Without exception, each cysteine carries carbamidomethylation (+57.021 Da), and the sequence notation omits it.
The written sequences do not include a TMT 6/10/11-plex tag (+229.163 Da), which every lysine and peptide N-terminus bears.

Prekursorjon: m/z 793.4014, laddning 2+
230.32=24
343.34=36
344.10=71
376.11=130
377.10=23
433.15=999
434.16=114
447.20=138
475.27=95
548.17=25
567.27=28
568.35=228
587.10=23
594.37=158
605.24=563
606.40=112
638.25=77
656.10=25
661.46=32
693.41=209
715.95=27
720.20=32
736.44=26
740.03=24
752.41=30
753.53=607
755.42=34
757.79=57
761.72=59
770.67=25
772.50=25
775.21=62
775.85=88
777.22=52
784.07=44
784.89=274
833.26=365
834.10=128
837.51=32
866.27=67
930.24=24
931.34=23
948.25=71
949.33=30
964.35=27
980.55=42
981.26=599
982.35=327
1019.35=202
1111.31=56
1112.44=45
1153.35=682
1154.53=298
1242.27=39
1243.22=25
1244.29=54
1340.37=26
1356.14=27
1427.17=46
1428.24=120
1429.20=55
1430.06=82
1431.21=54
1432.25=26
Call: NMYDLDGDGK, near certain, 99%
PTMs: only the fixed ones
Chemical formula: C62[13C]8H110N14[15N]2O23S
Precursor mass error: +1.4 ppm
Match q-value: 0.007
Neutral mass: 1584.788 Da
Peptide ends: one end was not made by the enzyme
Assignments: 344.10 = b1, 376.11 = y1, 377.10 = y1 isotope, 433.15 = y2, 434.16 = y2 isotope, 447.20 = a2, 475.27 = b2, 548.17 = y3, 605.24 = y4, 606.40 = y4 isotope, 638.25 = b3, 720.20 = y5, 753.53 = b4, 833.26 = y6, 834.10 = y6 isotope, 866.27 = b5, 930.24 = y7-H2O, 948.25 = y7, 949.33 = y7 isotope, 964.35 = b6-NH3, 981.26 = b6, 982.35 = b6 isotope, 1111.31 = y8, 1112.44 = y8 isotope, 1153.35 = b8, 1154.53 = b8 isotope

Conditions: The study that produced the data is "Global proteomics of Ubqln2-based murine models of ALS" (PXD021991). The study covers Homo sapiens and Mus musculus. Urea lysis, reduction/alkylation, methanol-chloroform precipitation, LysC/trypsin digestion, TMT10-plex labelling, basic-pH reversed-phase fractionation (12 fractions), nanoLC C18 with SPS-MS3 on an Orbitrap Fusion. Experimental condition: material: hippocampus; tmt channels: Ubqln2 knockout and wild type littermates mixed; method: TMT10-plex SPS-MS3, Orbitrap Fusion; fraction: 12. Proteolysis was carried out with trypsin. The spectra were recorded with CID fragmentation. MS2 resolution: low (0.5 m/z tolerance).